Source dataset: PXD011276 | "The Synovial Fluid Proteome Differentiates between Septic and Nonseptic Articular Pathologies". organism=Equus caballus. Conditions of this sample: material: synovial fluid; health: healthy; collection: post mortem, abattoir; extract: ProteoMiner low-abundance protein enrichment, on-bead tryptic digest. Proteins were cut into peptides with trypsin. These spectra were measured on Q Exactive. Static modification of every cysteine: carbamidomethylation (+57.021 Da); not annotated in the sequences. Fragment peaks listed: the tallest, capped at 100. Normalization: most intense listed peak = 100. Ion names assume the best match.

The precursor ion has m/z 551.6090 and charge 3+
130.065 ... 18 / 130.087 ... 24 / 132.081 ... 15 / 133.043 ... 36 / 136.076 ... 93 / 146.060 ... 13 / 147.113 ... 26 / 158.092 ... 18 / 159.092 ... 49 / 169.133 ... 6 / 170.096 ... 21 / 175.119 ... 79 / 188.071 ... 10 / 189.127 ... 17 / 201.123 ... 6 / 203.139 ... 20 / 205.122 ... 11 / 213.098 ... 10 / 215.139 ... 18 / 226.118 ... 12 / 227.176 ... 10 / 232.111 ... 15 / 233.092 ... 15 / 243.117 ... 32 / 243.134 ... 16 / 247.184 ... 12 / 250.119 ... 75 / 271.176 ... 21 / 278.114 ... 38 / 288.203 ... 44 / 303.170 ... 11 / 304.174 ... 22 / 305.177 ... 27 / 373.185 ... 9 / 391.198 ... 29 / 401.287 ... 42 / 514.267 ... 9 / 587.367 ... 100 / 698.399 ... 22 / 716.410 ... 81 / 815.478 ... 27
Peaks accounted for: 133.043 is imm(C(cam)) | 136.076 is imm(Y) | 158.092 is y1-NH3 | 159.092 is imm(W) | 175.119 is y1 | 215.139 is int LE-CO | 227.176 is int LL | 243.134 is int LE | 250.119 is a2 | 271.176 is y2-NH3 | 278.114 is b2 | 288.203 is y2 | 373.185 is b3-H2O | 391.198 is b3 | 401.287 is y3 | 587.367 is y4 | 698.399 is y5-H2O | 716.410 is y5 | 815.478 is y6
Top candidate: NYLEGTCVEWLLR
Confidence in the match: very high, 99%
Other possibilities: none in contention
Calculated monoisotopic mass: 1651.8028 Da
Precursor error: +1.4 ppm
Share of listed intensity explained: 70%
Bond coverage: 8 of 12
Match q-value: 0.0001
Neutral mass: 1651.805 Da